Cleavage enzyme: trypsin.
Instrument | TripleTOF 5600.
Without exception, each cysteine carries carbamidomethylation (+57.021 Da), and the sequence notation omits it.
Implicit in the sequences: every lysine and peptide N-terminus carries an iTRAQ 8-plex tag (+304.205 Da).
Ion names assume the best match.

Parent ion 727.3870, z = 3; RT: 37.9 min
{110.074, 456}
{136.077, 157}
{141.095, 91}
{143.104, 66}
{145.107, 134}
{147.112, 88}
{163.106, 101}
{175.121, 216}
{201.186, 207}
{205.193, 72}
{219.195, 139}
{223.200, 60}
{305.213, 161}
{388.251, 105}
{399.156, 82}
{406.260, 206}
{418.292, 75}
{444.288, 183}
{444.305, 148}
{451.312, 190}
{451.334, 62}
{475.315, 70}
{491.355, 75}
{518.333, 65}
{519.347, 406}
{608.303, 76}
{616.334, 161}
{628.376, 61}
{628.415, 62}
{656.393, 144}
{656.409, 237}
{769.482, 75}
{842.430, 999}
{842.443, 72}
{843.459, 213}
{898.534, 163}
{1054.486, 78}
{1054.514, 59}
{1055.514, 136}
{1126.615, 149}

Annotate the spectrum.
110.07 is H immonium; 175.12 is y1; 305.21 is intact tag; 406.26 is b1; 444.29 is y4; 491.36 is a2; 519.35 is b2; 616.33 is y6; 628.42 is a3; 656.41 is b3; 769.48 is b4; 842.44 is y8; 898.53 is b5; 1054.51 is y10

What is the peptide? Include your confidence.
TLHLELDPDPEGDLGVR
Posterior probability: 99%
Also possible: n/a

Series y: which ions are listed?
y1, y4, y6, y8 and y10.

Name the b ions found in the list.
b1, b2, b3, b4 and b5.